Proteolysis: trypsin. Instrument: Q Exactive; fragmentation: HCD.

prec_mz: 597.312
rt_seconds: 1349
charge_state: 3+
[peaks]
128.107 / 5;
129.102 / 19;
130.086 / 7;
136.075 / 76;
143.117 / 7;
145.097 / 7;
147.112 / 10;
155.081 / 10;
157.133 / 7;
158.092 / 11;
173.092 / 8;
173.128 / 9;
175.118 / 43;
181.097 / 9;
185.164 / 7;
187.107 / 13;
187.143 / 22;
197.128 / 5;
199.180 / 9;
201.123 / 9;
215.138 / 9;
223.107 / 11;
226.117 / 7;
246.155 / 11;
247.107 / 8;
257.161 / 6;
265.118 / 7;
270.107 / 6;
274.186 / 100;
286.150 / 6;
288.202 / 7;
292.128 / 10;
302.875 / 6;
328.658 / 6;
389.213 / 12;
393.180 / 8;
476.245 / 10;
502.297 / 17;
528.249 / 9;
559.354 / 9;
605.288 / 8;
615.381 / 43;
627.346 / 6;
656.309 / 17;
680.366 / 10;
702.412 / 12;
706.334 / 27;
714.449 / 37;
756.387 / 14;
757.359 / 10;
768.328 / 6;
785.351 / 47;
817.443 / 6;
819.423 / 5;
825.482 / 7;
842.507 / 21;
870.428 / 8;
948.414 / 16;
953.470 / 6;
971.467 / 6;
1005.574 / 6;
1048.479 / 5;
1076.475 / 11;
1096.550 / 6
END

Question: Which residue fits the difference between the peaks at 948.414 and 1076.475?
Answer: The gap is 128.061, which matches glutamine (Q), residue mass 128.059.

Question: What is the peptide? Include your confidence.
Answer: ERQNQEYQVLLDVR
ID confidence: 0.99
Other contenders: none

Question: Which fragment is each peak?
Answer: [(136.075, "immonium Y"), (158.092, "y1-NH3"), (175.118, "y1"), (257.161, "y2-NH3"), (274.186, "y2"), (286.150, "b2"), (292.128, "int YQ"), (328.658, "b5++"), (389.213, "y3"), (393.180, "b6++"), (502.297, "y4"), (528.249, "b4"), (615.381, "y5"), (656.309, "b5"), (714.449, "y6"), (757.359, "a6"), (768.328, "b6-NH3"), (785.351, "b6"), (825.482, "y7-NH3"), (842.507, "y7"), (948.414, "b7"), (1005.574, "y8"), (1048.479, "a8"), (1076.475, "b8")]

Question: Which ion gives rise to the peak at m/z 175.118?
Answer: Ion y1 is the peak at m/z 175.118: the last residue (R), charge 1+.